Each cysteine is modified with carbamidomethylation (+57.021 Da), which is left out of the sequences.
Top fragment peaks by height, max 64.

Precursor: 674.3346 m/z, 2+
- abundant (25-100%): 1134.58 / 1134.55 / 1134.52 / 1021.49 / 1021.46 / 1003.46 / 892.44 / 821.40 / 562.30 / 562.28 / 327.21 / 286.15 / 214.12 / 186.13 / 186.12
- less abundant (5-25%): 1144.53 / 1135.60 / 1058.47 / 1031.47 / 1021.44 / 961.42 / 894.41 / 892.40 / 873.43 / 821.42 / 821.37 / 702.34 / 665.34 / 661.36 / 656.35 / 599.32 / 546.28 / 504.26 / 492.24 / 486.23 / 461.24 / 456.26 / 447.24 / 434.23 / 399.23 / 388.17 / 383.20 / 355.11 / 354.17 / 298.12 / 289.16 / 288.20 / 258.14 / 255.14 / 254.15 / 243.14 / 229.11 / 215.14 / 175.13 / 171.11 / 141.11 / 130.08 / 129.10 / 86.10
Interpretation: NVIEACVQTGTR (confidence 0.99)
Chemical formula: C54H94N18O20S; Calculated mass: 1346.6612 Da; Error: -4.9 ppm; Backbone bonds with an ion: 7 of 11; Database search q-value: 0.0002; Organism: Homo sapiens; Residues whose order the peaks leave open: N1-V2, T9-R12
Peak annotations: y9 (1021.46); y8 (892.44); y10 (1134.55); y7 (821.40); b2 (214.12); y9-H2O (1003.46); b3 (327.21); a2 (186.13); y5 (562.30); immonium L/I (86.10); p-H2O^2+ (665.34); y6 (661.36); y4 (434.23)

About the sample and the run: The sample was sourced from Homo sapiens. The protease here was trypsin. The data come from TripleTOF 5600.